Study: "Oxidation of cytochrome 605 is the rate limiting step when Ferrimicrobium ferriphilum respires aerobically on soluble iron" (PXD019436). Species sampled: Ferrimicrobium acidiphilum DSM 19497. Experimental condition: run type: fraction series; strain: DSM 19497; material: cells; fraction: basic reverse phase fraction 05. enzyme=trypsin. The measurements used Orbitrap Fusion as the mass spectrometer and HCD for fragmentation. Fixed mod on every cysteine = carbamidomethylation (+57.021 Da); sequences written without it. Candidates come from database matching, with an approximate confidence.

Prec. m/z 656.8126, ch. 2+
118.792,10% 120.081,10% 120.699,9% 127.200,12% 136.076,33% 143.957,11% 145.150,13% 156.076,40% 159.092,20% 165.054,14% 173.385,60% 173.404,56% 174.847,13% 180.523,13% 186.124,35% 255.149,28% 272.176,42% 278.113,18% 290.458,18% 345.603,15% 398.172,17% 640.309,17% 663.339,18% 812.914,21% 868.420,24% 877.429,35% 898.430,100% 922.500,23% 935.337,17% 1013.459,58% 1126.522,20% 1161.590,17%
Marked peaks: y2 +PR at 272.176, y8 at 898.430, y9 +D at 1013.459, y10 +L at 1126.522, y2-NH3 at 255.149, immonium W at 159.092
Rank 1: WLDPEDVDAPR
How sure: medium
Neutral mass: 1311.611 Da